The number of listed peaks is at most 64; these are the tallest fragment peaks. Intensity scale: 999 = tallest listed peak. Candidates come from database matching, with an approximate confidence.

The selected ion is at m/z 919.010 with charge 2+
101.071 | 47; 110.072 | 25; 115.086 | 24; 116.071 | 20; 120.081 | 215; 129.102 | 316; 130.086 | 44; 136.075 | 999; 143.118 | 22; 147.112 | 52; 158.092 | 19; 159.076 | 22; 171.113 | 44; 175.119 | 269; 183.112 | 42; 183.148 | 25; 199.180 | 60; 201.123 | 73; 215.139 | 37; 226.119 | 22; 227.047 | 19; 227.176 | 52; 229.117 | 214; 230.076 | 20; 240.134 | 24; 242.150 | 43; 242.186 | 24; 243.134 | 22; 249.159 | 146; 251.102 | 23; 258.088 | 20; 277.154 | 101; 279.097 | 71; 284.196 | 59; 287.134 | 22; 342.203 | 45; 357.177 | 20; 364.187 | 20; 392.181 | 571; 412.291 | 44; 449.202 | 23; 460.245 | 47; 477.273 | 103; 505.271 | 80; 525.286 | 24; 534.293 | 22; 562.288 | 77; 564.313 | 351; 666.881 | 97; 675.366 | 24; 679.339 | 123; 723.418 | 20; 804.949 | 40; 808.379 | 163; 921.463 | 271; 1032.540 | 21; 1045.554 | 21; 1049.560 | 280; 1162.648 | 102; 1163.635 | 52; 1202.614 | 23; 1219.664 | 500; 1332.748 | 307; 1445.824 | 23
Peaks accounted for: 175.119 is y1+ +R, 564.313 is y4+ +FLE, 679.339 is y5+ +D, 808.379 is y6+ +E, 921.463 is y7+ +I, 1049.560 is y8+ +K, 525.286 is y8++, 1162.648 is y9+ +L, 1219.664 is y10+ +G, 1332.748 is y11+ +L, 666.881 is y11++, 1445.824 is y12+ +I, 723.418 is y12++, 804.949 is y13++ +Y, 229.117 is b2+ +LD, 392.181 is b3+ +Y, 505.271 is b4+ +I, 675.366 is b6+ +LG, 158.092 is y1-NH3+, 287.134 is y2-NH3+, 1032.540 is y8-NH3+, 201.123 is a2+, 364.187 is a3+, 477.273 is a4+, 143.118 is LG-CO internal, 171.113 is LG internal, 199.180 is IL-CO internal, 215.139 is IE-CO internal, 227.176 is IL internal, 242.186 is LK internal, 243.134 is IE internal, 249.159 is YI-CO internal, 251.102 is DY-CO internal, 277.154 is YI internal, 279.097 is DY internal, 284.196 is ILG internal, 412.291 is LGLK internal, 120.081 is imm. F, 136.075 is imm. Y
Peptide: LDYILGLKIEDFLER
Chance of being right: 0.99
Competing matches: -
Modifications: none
Calculated monoisotopic mass: 1836.0033 Da
Explained intensity: 84%
Backbone bonds with an ion: 11 of 14
Protein: Small ribosomal subunit protein uS4 (RPS9, P46781)
Location: 94-108
Neutral mass: 1836.005 Da
Residues whose order the peaks leave open: L1-D2, F12-E14

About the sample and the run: Organism of origin: Homo sapiens. enzyme=trypsin. The data were collected using HCD fragmentation.